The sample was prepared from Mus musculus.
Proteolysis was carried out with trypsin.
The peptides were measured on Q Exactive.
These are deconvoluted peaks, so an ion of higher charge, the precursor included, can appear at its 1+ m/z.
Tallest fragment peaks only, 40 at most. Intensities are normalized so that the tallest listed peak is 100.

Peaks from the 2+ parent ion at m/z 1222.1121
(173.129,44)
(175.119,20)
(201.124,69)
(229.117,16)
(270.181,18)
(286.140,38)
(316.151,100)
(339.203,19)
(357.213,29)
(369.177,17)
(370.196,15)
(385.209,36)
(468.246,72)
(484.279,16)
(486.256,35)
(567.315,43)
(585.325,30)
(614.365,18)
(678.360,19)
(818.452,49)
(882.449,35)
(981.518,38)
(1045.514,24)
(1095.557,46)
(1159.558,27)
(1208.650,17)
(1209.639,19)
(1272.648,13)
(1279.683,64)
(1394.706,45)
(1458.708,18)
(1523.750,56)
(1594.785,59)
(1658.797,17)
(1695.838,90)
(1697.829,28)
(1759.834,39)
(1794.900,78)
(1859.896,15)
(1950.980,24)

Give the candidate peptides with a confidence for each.
TVDIGVVTAEDALNYGFSGVM[Oxidation]LR
Certainty: 99%
Not ruled out: none close

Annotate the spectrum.
a2 173.129
y1 175.119
b2 201.124
int. DI 229.117
int. IGV 270.181
int. DIG 286.140
b3 316.151
int. GVVT 357.213
int. VDIG 385.209
b5-H2O 468.246
b5 486.256
b6-H2O 567.315
b6 585.325
y6-CH4SO 614.365
y6 678.360
y8-CH4SO 818.452
y8 882.449
y9-CH4SO 981.518
y9 1045.514
y10-CH4SO 1095.557
y10 1159.558
y11-CH4SO 1208.650
y11 1272.648
y12-CH4SO 1279.683
y13-CH4SO 1394.706
y13 1458.708
y14-CH4SO 1523.750
y15-CH4SO 1594.785
y15 1658.797
y16-CH4SO 1695.838
y16 1759.834
y17-CH4SO 1794.900

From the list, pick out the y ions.
y1, y6, y8, y9, y10, y11, y13, y15 and y16.

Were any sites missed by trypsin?
None present.

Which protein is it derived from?
NADH dehydrogenase [ubiquinone] iron-sulfur protein 2, mitochondrial (Ndufs2, Q91WD5), residues 272 to 294.